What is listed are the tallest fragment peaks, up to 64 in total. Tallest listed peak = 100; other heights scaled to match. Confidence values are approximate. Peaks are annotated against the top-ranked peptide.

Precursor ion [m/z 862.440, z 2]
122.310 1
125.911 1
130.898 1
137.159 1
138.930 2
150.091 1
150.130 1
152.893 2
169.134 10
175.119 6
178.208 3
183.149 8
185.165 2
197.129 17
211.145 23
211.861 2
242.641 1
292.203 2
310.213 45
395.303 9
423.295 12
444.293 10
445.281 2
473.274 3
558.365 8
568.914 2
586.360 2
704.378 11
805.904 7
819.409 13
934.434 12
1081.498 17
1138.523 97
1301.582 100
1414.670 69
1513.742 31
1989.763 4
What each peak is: int. PV-CO (169.13), y1 (175.12), a2 (183.15), int. PV (197.13), b2 (211.15), b3-H2O (292.20), b3 (310.21), a4 (395.30), b4 (423.30), y4 (444.29), int. PVLY (473.27), a5 (558.37), b5 (586.36), y6 (704.38), y14++ (805.90), y7 (819.41), y8 (934.43), y9 (1081.50), y10 (1138.52), y11 (1301.58), y12 (1414.67), y13 (1513.74)
Peptide candidates:
#1 LPVLYGFDDMEGLVR (very strong, 99%)
Mods: none
Molecular formula: C79H122N18O23S
Calculated monoisotopic mass: 1722.8651 Da
Protein match: Esterase E4-like (LOC113492816, A0A7E5VDB9)
Observed mass: 1722.865 Da
Residues the ladder does not order: M10-E11, G12-V14

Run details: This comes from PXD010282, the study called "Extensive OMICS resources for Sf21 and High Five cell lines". Species listed for the study: Spodoptera frugiperda and Trichoplusia ni. The sample: strain: High Five; material: cells; extract: tryptic peptides, high pH reversed-phase prefractionated; method: MaxQuant Andromeda peak list, HCD FTMS. For digestion, trypsin was used. The software merged each recognised isotope cluster into one peak at charge 1.